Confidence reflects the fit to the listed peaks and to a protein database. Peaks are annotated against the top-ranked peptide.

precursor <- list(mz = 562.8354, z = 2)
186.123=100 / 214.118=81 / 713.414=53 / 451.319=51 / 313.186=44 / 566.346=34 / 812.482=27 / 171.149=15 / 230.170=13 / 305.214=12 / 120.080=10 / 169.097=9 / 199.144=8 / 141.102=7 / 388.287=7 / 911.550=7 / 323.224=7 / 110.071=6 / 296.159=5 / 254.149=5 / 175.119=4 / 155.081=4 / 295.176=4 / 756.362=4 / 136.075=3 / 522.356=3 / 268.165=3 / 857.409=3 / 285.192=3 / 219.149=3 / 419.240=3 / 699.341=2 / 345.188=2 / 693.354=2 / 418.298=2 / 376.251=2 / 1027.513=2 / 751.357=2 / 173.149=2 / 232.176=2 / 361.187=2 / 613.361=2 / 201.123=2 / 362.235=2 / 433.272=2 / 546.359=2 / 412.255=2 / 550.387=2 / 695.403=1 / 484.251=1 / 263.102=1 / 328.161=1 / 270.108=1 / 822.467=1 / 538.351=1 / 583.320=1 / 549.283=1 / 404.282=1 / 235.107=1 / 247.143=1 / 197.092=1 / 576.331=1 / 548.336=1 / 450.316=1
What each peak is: 451.319: y1 +K[TMTpro]; 566.346: y2 +D; 713.414: y3 +F; 812.482: y4 +V; 911.550: y5 +V; 214.118: b2 +NV; 313.186: b3 +V; 412.255: b4 +V; 548.336: y2-H2O; 695.403: y3-H2O; 197.092: b2-NH3; 295.176: b3-H2O; 296.159: b3-NH3; 186.123: a2; 285.192: a3; 171.149: int. VV-CO; 199.144: int. VV; 219.149: int. VF-CO; 235.107: int. FD-CO; 247.143: int. VF; 263.102: int. FD; 120.080: immonium F; 305.214: whole tag
Proposed peptides:
  NVVVFDK[TMTpro] | 98%
Molecular formula: C46[13C]7H86N10[15N]2O14
Explained intensity: 79%
Protein match: Pre-mRNA-processing factor 19 (Prpf19, Q99KP6)
Position in protein: 245-251
Organism: Mus musculus
Neutral mass: 1123.656 Da

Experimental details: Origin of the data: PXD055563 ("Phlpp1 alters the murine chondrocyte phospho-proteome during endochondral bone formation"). The sample comes from Mus musculus. Sample conditions: material: chondrocytes; extract: total protein (unenriched); fraction: 12. Proteins were proteolysed with trypsin. Mass spectrometer: Orbitrap Fusion Lumos.